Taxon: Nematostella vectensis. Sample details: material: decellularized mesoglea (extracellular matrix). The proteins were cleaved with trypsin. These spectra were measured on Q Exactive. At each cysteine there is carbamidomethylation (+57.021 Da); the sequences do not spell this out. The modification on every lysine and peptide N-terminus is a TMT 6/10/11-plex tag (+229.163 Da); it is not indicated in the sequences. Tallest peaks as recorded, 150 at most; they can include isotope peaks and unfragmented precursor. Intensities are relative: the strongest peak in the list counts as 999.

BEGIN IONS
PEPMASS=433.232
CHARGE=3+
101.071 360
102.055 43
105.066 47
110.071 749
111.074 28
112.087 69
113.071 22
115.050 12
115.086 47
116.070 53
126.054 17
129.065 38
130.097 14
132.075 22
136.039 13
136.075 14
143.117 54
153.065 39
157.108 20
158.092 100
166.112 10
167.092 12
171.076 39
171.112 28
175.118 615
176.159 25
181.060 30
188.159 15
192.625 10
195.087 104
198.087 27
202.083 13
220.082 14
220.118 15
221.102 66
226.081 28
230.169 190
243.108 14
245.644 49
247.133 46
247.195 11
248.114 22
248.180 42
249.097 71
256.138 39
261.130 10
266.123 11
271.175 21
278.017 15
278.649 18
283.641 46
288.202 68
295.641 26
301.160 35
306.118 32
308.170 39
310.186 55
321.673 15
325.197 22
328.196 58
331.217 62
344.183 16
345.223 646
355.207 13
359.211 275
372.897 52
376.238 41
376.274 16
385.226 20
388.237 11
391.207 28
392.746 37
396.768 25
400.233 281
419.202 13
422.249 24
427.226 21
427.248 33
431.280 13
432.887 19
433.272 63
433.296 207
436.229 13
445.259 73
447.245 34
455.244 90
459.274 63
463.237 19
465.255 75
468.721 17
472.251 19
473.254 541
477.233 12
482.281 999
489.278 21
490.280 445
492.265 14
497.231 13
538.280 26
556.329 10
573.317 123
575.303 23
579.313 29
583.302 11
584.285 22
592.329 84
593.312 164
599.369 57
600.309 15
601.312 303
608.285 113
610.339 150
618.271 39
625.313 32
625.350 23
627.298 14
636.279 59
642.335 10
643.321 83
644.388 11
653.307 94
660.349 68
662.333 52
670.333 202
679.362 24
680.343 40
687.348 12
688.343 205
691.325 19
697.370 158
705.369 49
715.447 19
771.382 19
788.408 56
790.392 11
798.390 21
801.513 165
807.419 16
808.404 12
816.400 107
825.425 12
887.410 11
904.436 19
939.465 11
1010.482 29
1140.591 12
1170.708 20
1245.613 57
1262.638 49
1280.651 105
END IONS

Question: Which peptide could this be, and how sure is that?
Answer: ENQSQHGLR
Posterior probability: 99%

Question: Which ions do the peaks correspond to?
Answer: 482.281 y(4), 110.071 H immonium, 345.223 y(3), 175.118 y(1), 473.254 b(2), 101.071 Q immonium, 601.312 b(3), 359.211 b(1), 688.343 b(4), 670.333 b(4)-H2O, 230.169 cleaved tag, 593.312 y(5)-NH3, 697.370 y(6), 610.339 y(5), 573.317 a(3), 816.400 b(5), 195.087 int. HG, 158.092 y(1)-NH3, 455.244 b(2)-H2O, 465.255 y(4)-NH3, 445.259 a(2), 112.087 R-NH3 immonium, 660.349 a(4), 288.202 y(2), 331.217 a(1), 328.196 y(3)-NH3, 788.408 a(5), 143.117 int. GL-CO, 102.055 E immonium, 680.343 y(6)-NH3, 308.170 int. HGL, 1010.482 b(7), 111.074 H immonium isotope, 171.112 int. GL, 679.362 y(6)-H2O, 584.285 b(3)-NH3, 427.226 precursor-H2O 3+, 798.390 b(5)-H2O, 271.175 y(2)-NH3, 157.108 y(1)-H2O, 468.721 b(6)-NH3 2+, 807.419 y(7)-H2O, 243.108 int. NQ, 436.229 int. QHGL, 497.231 b(7)-NH3 2+, 167.092 int. HG-CO, 477.233 b(6) 2+, 808.404 y(7)-NH3, 825.425 y(7), 939.465 y(8), 583.302 b(3)-H2O, 266.123 int. QH

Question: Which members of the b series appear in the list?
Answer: b1, b2, b3, b4, b5, b6 and b7.

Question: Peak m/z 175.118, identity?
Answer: m/z 175.118 = y(1); the last residue (R), charge 1+.

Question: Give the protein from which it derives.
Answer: Signal recognition particle subunit SRP68 (NEMVEDRAFT_v1g131967, A7SU98), residues 7 to 15.